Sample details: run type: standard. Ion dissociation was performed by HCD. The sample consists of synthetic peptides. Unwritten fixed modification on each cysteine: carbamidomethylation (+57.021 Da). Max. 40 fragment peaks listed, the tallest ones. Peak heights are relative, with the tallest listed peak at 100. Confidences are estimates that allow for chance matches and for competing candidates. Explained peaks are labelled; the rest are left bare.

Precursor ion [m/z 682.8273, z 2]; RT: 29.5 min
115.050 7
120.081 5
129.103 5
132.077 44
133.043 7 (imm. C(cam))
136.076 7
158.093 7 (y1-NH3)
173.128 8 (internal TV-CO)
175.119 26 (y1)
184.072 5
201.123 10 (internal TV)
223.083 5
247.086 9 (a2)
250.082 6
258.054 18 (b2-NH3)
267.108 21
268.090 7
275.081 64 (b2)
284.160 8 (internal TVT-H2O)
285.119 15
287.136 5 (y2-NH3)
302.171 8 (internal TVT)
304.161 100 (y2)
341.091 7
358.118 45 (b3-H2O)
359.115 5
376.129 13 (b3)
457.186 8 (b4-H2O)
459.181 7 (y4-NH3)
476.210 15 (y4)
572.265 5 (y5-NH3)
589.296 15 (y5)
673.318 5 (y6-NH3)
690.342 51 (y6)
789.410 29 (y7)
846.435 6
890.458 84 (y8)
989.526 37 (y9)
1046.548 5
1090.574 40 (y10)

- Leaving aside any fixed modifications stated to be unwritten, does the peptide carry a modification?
  None to report.

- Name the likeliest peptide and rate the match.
  NCTVTVTLGDER
Reliability: 0.99

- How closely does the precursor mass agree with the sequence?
  Expected m/z 682.8274; deviation -0.1 ppm.